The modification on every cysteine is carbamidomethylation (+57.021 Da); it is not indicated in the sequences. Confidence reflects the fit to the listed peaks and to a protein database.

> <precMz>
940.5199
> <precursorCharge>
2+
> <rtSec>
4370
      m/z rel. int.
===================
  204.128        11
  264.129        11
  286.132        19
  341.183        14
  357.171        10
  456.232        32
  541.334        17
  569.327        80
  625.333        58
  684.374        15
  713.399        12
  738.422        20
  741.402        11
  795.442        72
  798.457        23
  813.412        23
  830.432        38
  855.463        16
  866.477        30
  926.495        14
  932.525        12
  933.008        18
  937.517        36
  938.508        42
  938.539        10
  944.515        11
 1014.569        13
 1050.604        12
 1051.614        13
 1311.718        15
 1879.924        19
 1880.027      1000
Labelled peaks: 541.334: a6 | 569.327: b6 | 625.333: y6 | 738.422: y7 | 741.402: y15^2 | 795.442: y8 | 813.412: b8-17 | 830.432: b8 | 855.463: y17^2 | 866.477: y9 | 926.495: b9-17 | 937.517: y10 | 1014.569: b10 | 1050.604: y11 | 1051.614: y11 iso1 | 1311.718: y13 | 1880.027: parent
Call: VADLGINFLAAGIGNIHGK, near certain
Modified residues: none
Formula: C85H138N24O24
Theoretical neutral mass: 1879.0316 Da
Error: -3.4 ppm
Intensity explained: 85%
Bond coverage: 9 of 18
Precursor neutral mass: 1879.025 Da
Order not fixed by the main ion series: V1-A2, D3-L4, G5-I6, N7-F8, G14-K19

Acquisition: The protease used was trypsin.